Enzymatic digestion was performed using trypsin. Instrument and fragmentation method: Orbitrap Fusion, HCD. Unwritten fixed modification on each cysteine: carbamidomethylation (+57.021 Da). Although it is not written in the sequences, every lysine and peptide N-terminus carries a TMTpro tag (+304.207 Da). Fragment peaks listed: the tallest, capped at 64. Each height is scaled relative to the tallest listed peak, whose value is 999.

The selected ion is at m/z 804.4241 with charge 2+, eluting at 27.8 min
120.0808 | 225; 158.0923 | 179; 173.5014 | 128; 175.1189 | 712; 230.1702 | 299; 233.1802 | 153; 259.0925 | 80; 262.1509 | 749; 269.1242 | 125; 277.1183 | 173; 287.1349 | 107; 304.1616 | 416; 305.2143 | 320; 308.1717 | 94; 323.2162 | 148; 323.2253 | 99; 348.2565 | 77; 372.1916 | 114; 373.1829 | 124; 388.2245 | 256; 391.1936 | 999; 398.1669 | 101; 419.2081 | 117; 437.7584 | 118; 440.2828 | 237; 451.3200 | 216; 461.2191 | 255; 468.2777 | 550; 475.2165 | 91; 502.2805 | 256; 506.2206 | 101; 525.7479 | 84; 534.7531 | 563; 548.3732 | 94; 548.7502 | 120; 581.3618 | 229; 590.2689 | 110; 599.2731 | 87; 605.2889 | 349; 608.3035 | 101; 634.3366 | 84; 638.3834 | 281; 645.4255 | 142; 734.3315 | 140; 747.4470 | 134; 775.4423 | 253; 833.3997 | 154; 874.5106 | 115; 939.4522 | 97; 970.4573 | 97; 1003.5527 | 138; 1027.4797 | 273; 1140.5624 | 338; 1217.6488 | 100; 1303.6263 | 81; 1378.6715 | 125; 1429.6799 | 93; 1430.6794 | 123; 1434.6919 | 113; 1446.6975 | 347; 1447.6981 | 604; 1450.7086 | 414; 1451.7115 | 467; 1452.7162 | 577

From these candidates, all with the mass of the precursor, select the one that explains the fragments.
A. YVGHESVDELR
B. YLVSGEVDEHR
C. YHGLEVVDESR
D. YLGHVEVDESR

Answer: D
Matched b and y fragment ions: 3 for A, 5 for B, 12 for C and 19 for D.

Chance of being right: 0.99
Explained peaks:
y1-NH3 158.0923
y1 175.1189
y2 262.1509
cleaved tag 305.2143
internal-LGH 308.1717
y3-H2O 373.1829
y3 391.1936
b5^2 437.7584
a1 440.2828
b1 468.2777
b6^2 502.2805
y4 506.2206
b2 581.3618
y5 605.2889
b3 638.3834
y6 734.3315
a4 747.4470
b4 775.4423
y7 833.3997
b5 874.5106
y8 970.4573
b6 1003.5527
y9 1027.4797
y10 1140.5624
b8 1217.6488